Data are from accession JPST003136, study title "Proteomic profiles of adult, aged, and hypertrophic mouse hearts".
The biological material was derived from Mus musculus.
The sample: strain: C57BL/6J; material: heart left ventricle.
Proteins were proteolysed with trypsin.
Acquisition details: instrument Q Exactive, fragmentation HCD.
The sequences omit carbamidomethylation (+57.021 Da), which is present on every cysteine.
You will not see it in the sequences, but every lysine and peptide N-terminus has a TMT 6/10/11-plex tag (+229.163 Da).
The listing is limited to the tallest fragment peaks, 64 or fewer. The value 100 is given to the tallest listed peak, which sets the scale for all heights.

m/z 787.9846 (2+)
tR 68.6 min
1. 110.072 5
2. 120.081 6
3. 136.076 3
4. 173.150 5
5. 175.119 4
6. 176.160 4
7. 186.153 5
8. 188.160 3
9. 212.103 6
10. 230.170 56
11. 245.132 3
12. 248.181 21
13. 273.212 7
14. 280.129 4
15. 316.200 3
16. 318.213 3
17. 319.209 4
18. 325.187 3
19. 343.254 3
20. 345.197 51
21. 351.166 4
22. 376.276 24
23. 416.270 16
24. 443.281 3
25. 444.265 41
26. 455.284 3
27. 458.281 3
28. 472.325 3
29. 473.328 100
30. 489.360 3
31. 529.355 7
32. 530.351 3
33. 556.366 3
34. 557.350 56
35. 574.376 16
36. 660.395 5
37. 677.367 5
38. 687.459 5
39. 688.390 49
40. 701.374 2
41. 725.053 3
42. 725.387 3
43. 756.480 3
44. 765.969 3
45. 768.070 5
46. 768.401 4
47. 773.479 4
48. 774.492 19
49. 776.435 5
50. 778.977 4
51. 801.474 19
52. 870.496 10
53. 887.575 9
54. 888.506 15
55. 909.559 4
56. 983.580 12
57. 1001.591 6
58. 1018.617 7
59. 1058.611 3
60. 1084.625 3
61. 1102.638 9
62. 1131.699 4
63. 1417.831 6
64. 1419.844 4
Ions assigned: 376.28 (y(1)), 473.33 (y(2)), 574.38 (y(3)), 687.46 (y(4)), 774.49 (y(5)), 887.58 (y(6)), 1018.62 (y(7)), 1131.70 (y(8)), 345.20 (b(1)), 444.27 (b(2)), 557.35 (b(3)), 688.39 (b(4)), 801.47 (b(5)), 888.51 (b(6)), 1001.59 (b(7)), 1102.64 (b(8)), 556.37 (y(3)-18), 756.48 (y(5)-18), 870.50 (b(6)-18), 983.58 (b(7)-18), 1084.63 (b(8)-18), 416.27 (a(2)), 529.36 (a(3)), 660.40 (a(4)), 773.48 (a(5)), 778.98 (parent-18^2+), 245.13 (internal-LM), 230.17 (intact tag)
Candidate: DVLMISLTPK (almost certain, 99%)
Mods: only the fixed ones; Elemental formula: C66[13C]8H129N13[15N]2O19S; Theoretical neutral mass: 1573.9519 Da; Precursor mass error: +1.7 ppm; Intensity explained: 78%; Observed mass: 1573.955 Da; Order not fixed by the main ion series: none